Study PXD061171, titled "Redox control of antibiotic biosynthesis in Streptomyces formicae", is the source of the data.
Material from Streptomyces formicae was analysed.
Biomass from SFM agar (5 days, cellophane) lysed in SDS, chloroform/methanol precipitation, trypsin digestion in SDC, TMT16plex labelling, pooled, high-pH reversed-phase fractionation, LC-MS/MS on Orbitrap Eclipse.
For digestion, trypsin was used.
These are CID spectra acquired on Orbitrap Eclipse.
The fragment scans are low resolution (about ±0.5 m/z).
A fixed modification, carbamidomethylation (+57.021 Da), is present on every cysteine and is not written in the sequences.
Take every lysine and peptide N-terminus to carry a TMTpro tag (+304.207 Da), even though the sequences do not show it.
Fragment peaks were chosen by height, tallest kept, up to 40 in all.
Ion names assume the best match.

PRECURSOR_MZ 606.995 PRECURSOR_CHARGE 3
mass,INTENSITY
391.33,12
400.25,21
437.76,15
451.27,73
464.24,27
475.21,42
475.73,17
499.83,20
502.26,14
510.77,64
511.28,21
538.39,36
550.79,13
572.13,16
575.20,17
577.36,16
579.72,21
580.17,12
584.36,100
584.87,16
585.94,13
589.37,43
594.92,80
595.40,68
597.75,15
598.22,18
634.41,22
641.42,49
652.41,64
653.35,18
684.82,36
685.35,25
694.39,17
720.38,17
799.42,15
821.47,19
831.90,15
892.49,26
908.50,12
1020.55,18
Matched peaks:
| m/z | ion |
|---|---|
| 451.27 | y1 |
| 538.39 | y2 |
| 595.40 | y3 |
| 652.41 | y4 |
| 799.42 | y5 |
| 400.25 | y5^2 |
| 464.24 | y7^2 |
| 499.83 | y8^2 |
| 550.79 | y9^2 |
| 720.38 | b4 |
| 821.47 | b5 |
| 892.49 | b6 |
| 475.21 | b7^2 |
| 1020.55 | b8 |
| 510.77 | b8^2 |
| 584.36 | b9^2 |
| 641.42 | b11^2 |
| 684.82 | b12^2 |
| 634.41 | y4-H2O |
| 437.76 | b6-H2O^2 |
| 653.35 | y4 isotope |
Sequence: ICAATAGAM(ox)GGSK
P(correct): 0.99
PTMs: oxidation on M9; Calculated mass: 1817.9625 Da; Cleavages seen: 9 of 12; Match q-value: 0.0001; Protein: Proline--tRNA ligase (proS, A0A291QGY0); Position in protein: 198-210; Precursor neutral mass: 1817.963 Da